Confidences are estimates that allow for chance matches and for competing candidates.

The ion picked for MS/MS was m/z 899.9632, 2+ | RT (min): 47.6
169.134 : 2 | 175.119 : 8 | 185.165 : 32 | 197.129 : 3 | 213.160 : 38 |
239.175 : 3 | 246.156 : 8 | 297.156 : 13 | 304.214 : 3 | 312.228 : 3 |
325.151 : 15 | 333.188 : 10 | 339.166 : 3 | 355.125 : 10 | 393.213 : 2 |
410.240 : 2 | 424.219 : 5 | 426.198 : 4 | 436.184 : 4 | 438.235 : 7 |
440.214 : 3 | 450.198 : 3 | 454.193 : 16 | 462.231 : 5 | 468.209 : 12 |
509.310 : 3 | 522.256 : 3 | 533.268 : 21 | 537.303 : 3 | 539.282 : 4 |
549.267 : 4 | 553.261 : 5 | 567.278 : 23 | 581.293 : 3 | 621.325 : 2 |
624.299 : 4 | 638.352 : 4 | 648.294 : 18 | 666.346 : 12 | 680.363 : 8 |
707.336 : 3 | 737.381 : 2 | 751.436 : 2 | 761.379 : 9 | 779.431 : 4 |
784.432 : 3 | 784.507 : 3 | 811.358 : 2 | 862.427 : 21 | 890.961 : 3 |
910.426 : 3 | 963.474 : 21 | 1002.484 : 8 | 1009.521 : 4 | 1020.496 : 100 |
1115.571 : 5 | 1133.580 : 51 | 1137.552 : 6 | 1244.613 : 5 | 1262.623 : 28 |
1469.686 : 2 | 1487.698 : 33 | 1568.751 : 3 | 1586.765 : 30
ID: VLVN(-nh3)GAELGTTIDAESAR
Conf.: 0.70
Precursor neutral mass: 1797.912 Da
Ion assignments:
169.134 : 2 none | 175.119 : 8 y1 | 185.165 : 32 a2 | 197.129 : 3 none | 213.160 : 38 b2 |
239.175 : 3 none | 246.156 : 8 y2 | 297.156 : 13 none | 304.214 : 3 none | 312.228 : 3 b3 |
325.151 : 15 int(VN(-nh3)GA) | 333.188 : 10 y3 | 339.166 : 3 none | 355.125 : 10 int(N(-nh3)GAE) | 393.213 : 2 none |
410.240 : 2 none | 424.219 : 5 none | 426.198 : 4 none | 436.184 : 4 none | 438.235 : 7 none |
440.214 : 3 none | 450.198 : 3 none | 454.193 : 16 none | 462.231 : 5 y4 | 468.209 : 12 none |
509.310 : 3 a6 | 522.256 : 3 none | 533.268 : 21 y5 | 537.303 : 3 b6 | 539.282 : 4 none |
549.267 : 4 none | 553.261 : 5 none | 567.278 : 23 none | 581.293 : 3 none | 621.325 : 2 none |
624.299 : 4 none | 638.352 : 4 a7 | 648.294 : 18 y6 | 666.346 : 12 b7 | 680.363 : 8 none |
707.336 : 3 none | 737.381 : 2 none | 751.436 : 2 a8 | 761.379 : 9 y7 | 779.431 : 4 b8 |
784.432 : 3 none | 784.507 : 3 none | 811.358 : 2 none | 862.427 : 21 y8 | 890.961 : 3 p-H2O(2+) |
910.426 : 3 none | 963.474 : 21 y9 | 1002.484 : 8 y10-H2O | 1009.521 : 4 none | 1020.496 : 100 y10 |
1115.571 : 5 y11-H2O | 1133.580 : 51 y11 | 1137.552 : 6 none | 1244.613 : 5 y12-H2O | 1262.623 : 28 y12 |
1469.686 : 2 y15-H2O | 1487.698 : 33 y15 | 1568.751 : 3 y16-H2O | 1586.765 : 30 y16

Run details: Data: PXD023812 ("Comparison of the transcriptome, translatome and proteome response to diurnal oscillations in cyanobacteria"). Sample origin: Synechocystis sp. PCC 6803 substr. GT-I. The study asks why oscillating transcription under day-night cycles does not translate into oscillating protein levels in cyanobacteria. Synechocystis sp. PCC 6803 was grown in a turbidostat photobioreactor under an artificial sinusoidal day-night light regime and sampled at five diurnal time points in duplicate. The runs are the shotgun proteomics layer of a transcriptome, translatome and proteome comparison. Recorded for this sample: strain: PCC 6803 substrain GT-I; material: cells; medium: BG-11; setting: turbidostat photobioreactor, artificial day-night light regime, 7% CO2. Peptides were produced with trypsin as the protease. For these measurements the instrument was Q Exactive HF and fragmentation was done by HCD.